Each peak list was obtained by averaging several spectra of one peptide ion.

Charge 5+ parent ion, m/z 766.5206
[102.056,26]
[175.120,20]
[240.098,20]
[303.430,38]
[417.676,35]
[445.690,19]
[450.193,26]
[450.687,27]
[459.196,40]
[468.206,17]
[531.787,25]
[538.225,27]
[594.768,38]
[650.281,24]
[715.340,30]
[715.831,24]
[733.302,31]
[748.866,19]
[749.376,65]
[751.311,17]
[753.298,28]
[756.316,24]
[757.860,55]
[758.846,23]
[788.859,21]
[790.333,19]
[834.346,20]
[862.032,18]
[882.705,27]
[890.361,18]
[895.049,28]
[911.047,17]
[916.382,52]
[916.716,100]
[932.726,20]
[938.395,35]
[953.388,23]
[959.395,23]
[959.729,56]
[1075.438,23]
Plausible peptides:
1. EQGHQGNTTETGGYHYSM(+15.99)EEM(+15.99)LQLGQHC(+57.02)SMAER - 0.90
Calculated mass: 3827.5669 Da
Organism: Escherichia coli
Peak assignments:
a1: 102.056
y1: 175.120
b2-H2O: 240.098
b8-H2O++: 417.676
y7++: 445.690
b9-H2O++: 468.206
y9++: 538.225
y10++: 594.768
y11-NH3++: 650.281
y12++: 715.340
y12++ isotope: 715.831
b7-H2O: 733.302
b7: 751.311
y6: 753.298
y13++: 788.859
y19+++: 790.333
b8-H2O: 834.346
y22+++: 882.705
y7: 890.361
y23+++: 916.382
y23+++ isotope: 916.716
y24+++: 959.395
y24+++ isotope: 959.729
y9: 1075.438

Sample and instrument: Source organism: Escherichia coli. The method of fragmentation was HCD.